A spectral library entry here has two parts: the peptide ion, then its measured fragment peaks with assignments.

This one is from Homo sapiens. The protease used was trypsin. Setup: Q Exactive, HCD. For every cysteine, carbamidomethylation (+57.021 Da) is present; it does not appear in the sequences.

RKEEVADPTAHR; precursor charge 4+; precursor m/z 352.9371
• 101.07  220
• 102.06  243 (imm E)
• 110.07  397 (imm H)
• 112.09  140 (imm R-NH3)
• 115.09  101
• 116.07  179
• 120.08  155
• 129.07  138
• 129.10  876
• 130.05  107
• 130.09  151
• 136.08  202
• 141.07  128
• 143.12  139
• 147.11  212
• 156.59  139 (y2^2+)
• 157.11  125 (y1-H2O)
• 157.13  382
• 158.09  104 (y1-NH3)
• 159.08  93
• 171.11  219
• 175.12  1000 (y1)
• 181.10  95
• 187.07  83
• 198.62  83 (b3-H2O^2+)
• 199.11  80
• 209.10  127
• 223.11  166
• 234.12  103 (y4-NH3^2+)
• 248.00  95
• 255.15  112
• 258.15  85
• 272.17  388
• 285.20  85 (b2)
• 291.16  329 (y5^2+)
• 295.15  78 (y2-NH3)
• 298.68  79
• 307.69  665
• 312.18  380 (y2)
• 321.68  82 (b5^2+)
• 342.19  83
• 343.20  233
• 344.68  167
• 357.20  77 (b6^2+)
• 369.21  91
• 383.21  814 (y3)
• 396.23  102 (b3-H2O)
• 400.23  84
• 400.72  93
• 414.71  393 (b7^2+)
• 443.23  130
• 445.31  104
• 471.23  458
• 484.26  397 (y4)
• 487.26  271
• 494.25  148
• 515.29  83 (a4)
• 521.26  301
• 523.31  78
• 543.29  201 (b4)
• 581.32  181 (y5)
• 658.31  76
• 688.36  124
• 828.42  97 (b7)
Estimated confidence: 0.99

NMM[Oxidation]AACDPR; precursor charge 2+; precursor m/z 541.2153
• 75.04  15
• 84.05  45
• 84.08  252
• 85.03  81
• 86.06  13
• 86.10  245
• 88.04  98 (imm D)
• 96.82  15
• 97.03  15
• 101.07  20
• 102.06  53
• 104.05  57 (imm M)
• 105.07  15
• 110.07  85
• 112.09  12 (imm R-NH3)
• 125.07  15
• 127.09  19
• 129.10  316
• 130.09  17
• 133.04  14 (imm C(cam))
• 136.08  19
• 143.12  17
• 145.05  14
• 147.11  70
• 153.07  45
• 155.08  22
• 155.12  14
• 158.09  17 (y1-NH3)
• 159.06  12
• 159.08  15
• 170.09  186
• 175.12  211 (y1)
• 187.07  46
• 189.53  13
• 191.09  15 (internal-M[Oxidation]A-CO)
• 200.14  14
• 209.14  13
• 218.10  69 (a2)
• 219.08  29 (internal-M[Oxidation]A)
• 226.12  23
• 226.16  26
• 229.06  15 (b2-NH3)
• 244.09  12
• 244.17  139
• 245.08  15
• 246.09  49 (b2)
• 254.15  26
• 255.15  53 (y2-NH3)
• 272.17  1000 (y2)
• 329.13  21 (b3-CH4SO)
• 378.11  16
• 393.13  26 (b3)
• 435.73  24
• 464.23  57
• 492.26  19
• 499.76  15
• 523.31  15
• 618.27  24 (y5)
• 689.30  74 (y6)
• 728.28  14
• 772.34  63 (y7-CH4SO)
• 836.34  19 (y7)
• 882.44  17
• 998.49  25
Estimated confidence: 0.99